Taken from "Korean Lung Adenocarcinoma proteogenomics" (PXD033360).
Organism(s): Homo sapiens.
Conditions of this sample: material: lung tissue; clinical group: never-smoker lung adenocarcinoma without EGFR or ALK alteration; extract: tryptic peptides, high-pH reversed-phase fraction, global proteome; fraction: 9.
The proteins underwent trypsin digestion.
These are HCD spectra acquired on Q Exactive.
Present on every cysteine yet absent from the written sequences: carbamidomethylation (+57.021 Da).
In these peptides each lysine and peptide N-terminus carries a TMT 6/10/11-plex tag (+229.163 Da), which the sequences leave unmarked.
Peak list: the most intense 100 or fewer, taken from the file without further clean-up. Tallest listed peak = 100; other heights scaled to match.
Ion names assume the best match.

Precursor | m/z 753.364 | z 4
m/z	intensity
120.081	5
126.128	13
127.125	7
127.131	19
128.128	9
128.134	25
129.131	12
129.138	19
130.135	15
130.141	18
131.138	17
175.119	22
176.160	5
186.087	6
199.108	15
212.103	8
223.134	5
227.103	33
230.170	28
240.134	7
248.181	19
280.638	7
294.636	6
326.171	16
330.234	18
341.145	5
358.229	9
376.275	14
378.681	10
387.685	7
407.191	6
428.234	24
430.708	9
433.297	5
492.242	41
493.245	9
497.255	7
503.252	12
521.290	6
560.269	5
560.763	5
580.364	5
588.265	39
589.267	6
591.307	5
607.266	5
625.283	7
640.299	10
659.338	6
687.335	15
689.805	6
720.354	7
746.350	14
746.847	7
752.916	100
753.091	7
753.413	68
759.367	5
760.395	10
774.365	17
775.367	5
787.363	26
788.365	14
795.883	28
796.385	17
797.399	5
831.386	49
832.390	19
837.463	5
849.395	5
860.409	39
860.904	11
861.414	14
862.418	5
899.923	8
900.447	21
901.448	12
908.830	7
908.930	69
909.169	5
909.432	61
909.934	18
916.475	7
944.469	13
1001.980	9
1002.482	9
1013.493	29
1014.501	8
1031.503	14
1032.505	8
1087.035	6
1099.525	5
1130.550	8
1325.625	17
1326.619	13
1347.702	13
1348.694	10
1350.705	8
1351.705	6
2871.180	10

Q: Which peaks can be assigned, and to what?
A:
* 175.119 = y1
* 607.266 = y5
* 720.354 = y6
* 849.395 = y7
* 503.252 = y8++
* 560.763 = y9++
* 625.283 = y10++
* 689.805 = y11++
* 746.350 = y12++
* 795.883 = y13++
* 860.409 = y14++
* 908.930 = y15++
* 1001.980 = y17++
* 1087.035 = y19++
* 1130.550 = y20++
* 831.386 = y7-H2O
* 787.363 = y13-NH3++
* 899.923 = y15-H2O++
* 428.234 = b2-CH4SO
* 588.265 = b3-CH4SO
* 687.335 = b4-CH4SO
* 774.365 = b5-CH4SO
* 944.469 = b7-CH4SO
* 1031.503 = b8-CH4SO
* 326.171 = int. VPE
* 230.170 = intact tag
* 126.128 = tag reporter
* 127.125 = tag reporter
* 127.131 = tag reporter
* 128.128 = tag reporter
* 128.134 = tag reporter
* 129.131 = tag reporter
* 129.138 = tag reporter
* 130.135 = tag reporter
* 130.141 = tag reporter
* 131.138 = tag reporter
* 589.267 = b3-CH4SO isotope
* 746.847 = y12++ isotope
* 775.367 = b5-CH4SO isotope
* 796.385 = y13++ isotope
* 832.390 = y7-H2O isotope
* 860.904 = y14++ isotope
* 909.432 = y15++ isotope
* 909.934 = y15++ 2nd isotope
* 1002.482 = y17++ isotope
* 1032.505 = b8-CH4SO isotope

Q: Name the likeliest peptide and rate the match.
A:
#1 M[Oxidation]DCVSGLSVPEVLEEDRELDSTER: 98%

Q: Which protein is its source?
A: Inositol 1,4,5-trisphosphate-gated calcium channel ITPR3 (ITPR3, Q14573), residues 2430 to 2453.

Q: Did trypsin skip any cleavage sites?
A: Cleavage was missed after R17, for a total of 1.